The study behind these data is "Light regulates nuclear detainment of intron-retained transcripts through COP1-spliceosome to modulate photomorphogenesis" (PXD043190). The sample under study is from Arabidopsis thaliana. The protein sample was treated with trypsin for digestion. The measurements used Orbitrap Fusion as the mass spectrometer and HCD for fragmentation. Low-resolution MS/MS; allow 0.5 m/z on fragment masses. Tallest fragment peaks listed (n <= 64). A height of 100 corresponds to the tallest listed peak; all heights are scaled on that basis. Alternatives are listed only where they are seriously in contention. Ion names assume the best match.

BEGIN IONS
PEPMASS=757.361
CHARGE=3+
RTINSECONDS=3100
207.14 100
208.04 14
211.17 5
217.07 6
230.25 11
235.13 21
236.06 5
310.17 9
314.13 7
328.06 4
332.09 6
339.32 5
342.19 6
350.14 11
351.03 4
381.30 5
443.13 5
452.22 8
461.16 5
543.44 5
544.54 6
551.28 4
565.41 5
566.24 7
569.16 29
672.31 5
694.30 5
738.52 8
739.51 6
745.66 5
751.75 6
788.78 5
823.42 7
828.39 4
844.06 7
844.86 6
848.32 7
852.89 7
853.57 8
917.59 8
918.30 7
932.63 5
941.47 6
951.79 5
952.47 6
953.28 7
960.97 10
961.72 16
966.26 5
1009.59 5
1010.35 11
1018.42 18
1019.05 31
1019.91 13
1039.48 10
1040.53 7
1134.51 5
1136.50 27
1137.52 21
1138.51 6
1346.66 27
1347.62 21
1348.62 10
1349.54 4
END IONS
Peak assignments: 310.17 (y_2), 381.30 (y_3), 452.22 (y_4), 565.41 (y_5), 694.30 (y_6), 823.42 (y_7), 952.47 (y_8), 1039.48 (y_9), 1136.50 (y_10), 1346.66 (y_12), 852.89 (y_15(2+)), 917.59 (y_16(2+)), 960.97 (y_17(2+)), 1018.42 (y_18(2+)), 235.13 (b_2), 350.14 (b_3), 566.24 (b_5), 1134.51 (b_10), 217.07 (b_2-H2O), 332.09 (b_3-H2O), 207.14 (a_2), 569.16 (y_15(3+) or y_10(2+)), 1040.53 (y_9 isotope), 1137.52 (y_10 isotope), 1347.62 (y_12 isotope)
Putative peptide: SFDSEETKPLPSEEELAAYK, probability 99%
Formula: C100H152N22O38 | Calculated mass: 2269.0638 Da | Bond coverage: 14 of 19 | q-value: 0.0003 | Measured neutral mass: 2269.061 Da | Residues the ladder does not order: S1-F2, E6-K8, P9-L10, Y19-K20